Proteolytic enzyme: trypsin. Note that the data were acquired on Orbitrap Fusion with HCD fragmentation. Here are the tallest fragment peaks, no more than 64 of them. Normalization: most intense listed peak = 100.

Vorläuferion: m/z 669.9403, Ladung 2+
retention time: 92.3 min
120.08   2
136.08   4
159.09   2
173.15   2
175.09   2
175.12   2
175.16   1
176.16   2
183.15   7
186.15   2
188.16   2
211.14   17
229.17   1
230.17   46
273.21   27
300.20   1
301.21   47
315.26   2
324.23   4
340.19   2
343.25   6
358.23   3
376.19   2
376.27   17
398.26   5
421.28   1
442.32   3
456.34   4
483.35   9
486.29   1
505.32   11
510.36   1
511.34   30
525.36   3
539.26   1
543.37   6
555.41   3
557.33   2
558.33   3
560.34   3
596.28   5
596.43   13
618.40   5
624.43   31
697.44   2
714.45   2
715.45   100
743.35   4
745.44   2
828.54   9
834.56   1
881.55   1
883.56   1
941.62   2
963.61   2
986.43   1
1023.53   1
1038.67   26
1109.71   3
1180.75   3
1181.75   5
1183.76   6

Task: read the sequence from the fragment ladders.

Precursor m/z 669.9403, charge 2+, neutral mass 1337.866 Da.

The y ions, taken from the C-terminus, build up from water plus a proton (19.018):
y1 376.27: +357.25 = K(+229.16)
y2 505.32: +129.05 = E
y3 618.40: +113.08 = L/I
y4 715.45: +97.05 = P
y5 828.54: +113.09 = L/I
y6 941.62: +113.08 = L/I
y7 1038.67: +97.05 = P
The whole peptide (MH+) lies 300.20 above the last y ion, matching A with the terminal +229.16

Stepping through the b ions from the N-terminus, beginning from a proton (1.007):
b1 301.21: +300.20 = A with the terminal +229.16
b2 398.26: +97.05 = P
b3 511.34: +113.08 = L/I
b4 624.43: +113.09 = L/I
b6 834.56: +210.13 = maybe L/I + P; order not shown
b7 963.61: +129.05 = E
Remaining mass between the last b ion and MH+ - H2O: 357.25 = K(+229.16)

The peptide comes out as [TMT6plex]-APLIPLEK[TMT6plex], calculated mass 1337.869 Da. Note that the steps do not separate L from I.

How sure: very strong
Peak labels: 715.45 (y4) | 301.21 (b1) | 230.17 (cleaved tag) | 624.43 (b4) | 511.34 (b3) | 273.21 (a1) | 1038.67 (y7) | 376.27 (y1) | 211.14 (internal PL) | 596.43 (a4) | 505.32 (y2) | 828.54 (y5) | 483.35 (a3) | 183.15 (internal PL-CO) | 398.26 (b2) | 618.40 (y3) | 324.23 (internal PLI) | 358.23 (y4++) | 340.19 (internal PLE) | 941.62 (y6) | 963.61 (b7) | 697.44 (y4-H2O) | 834.56 (b6) | 421.28 (internal PLIP)